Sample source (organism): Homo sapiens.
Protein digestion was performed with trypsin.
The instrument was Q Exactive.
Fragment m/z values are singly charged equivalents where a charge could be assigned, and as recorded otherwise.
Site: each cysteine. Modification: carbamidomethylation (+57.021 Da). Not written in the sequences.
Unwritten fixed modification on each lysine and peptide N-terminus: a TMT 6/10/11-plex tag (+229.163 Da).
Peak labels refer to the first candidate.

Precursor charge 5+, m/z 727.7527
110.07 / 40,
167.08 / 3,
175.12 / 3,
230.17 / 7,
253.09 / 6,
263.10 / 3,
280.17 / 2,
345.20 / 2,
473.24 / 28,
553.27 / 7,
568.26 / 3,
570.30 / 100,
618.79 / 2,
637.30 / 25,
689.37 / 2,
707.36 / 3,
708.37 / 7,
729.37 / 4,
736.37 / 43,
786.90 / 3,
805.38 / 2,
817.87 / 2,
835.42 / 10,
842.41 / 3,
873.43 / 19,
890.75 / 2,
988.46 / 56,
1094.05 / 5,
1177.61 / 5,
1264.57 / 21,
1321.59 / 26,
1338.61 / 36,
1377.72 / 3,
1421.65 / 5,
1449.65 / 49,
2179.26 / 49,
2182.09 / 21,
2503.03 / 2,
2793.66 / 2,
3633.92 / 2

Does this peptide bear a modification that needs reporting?
No reportable modification.

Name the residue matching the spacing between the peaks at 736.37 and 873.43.
The peaks are 137.06 apart, matching histidine (H) with residue mass 137.06.

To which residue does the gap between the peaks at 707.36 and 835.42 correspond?
Peak-to-peak difference 128.06; matches glutamine (Q), residue mass 128.06.

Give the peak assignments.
{"y1": 175.12, "y4": 473.24, "y5": 570.30, "y6": 707.36, "y7": 835.42, "y10": 1177.61, "y12": 1377.72, "y12(2+)": 689.37, "y20(3+)": 729.37, "b1": 345.20, "b3": 637.30, "b4": 736.37, "b5": 873.43, "b6": 988.46, "b7(2+)": 568.26, "b8": 1264.57, "b9": 1321.59, "b10": 1449.65, "y5-17": 553.27, "y15-17(2+)": 842.41, "a4": 708.37, "a10": 1421.65, "int HD": 253.09, "int DF": 263.10, "immonium H": 110.07, "intact tag": 230.17}

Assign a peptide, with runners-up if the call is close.
DEYVHDFEGQPSLSTEGHSIQTIQHPPSNR
Est. probability: 0.99

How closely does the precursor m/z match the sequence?
The calculated m/z equals 727.7530; accordingly, the error equals -0.4 ppm.